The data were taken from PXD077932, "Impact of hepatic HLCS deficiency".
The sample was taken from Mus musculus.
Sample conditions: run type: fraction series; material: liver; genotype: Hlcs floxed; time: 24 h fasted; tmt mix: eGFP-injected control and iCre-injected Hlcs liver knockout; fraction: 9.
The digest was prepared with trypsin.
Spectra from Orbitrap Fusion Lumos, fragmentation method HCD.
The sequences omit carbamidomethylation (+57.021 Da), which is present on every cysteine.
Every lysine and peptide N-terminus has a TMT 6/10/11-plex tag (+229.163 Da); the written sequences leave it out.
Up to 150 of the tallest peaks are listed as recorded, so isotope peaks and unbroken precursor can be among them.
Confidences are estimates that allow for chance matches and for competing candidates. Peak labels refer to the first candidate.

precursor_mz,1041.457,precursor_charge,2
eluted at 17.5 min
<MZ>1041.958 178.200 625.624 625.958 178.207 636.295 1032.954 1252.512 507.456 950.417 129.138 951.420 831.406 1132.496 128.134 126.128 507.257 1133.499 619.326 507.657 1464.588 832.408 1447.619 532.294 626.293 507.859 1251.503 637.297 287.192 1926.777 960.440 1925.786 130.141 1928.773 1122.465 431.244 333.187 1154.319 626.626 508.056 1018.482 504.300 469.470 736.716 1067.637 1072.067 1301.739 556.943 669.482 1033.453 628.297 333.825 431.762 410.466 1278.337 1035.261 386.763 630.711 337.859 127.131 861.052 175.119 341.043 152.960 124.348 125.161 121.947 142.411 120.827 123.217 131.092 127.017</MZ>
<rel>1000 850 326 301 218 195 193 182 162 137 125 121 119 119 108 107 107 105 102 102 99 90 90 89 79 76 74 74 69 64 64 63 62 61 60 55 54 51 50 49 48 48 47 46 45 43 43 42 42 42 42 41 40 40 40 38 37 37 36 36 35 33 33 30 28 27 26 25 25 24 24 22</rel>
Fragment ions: reporter (126.128); reporter (127.131); reporter (128.134); reporter (129.138); reporter (130.141); y1 (175.119); b1 (287.192); y3 (333.187); b3 (431.244); a4 (504.300); b4 (532.294); b5 (619.326); y6 (636.295); y6 isotope (637.297); b7 (831.406); b7 isotope (832.408); y9 (950.417); y9 isotope (951.420); b8 (960.440); y11 (1122.465); b10 (1132.496); b10 isotope (1133.499); y12 (1251.503)
First choice: GSGTSPDEGDAQDSSESAR
Confidence: 0.99
Molecular formula: C77[13C]4H129N24[15N]O39
Calculated mass: 2080.8984 Da
Intensity explained: 28%
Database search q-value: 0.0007
Species: Mus musculus
Observed mass: 2080.899 Da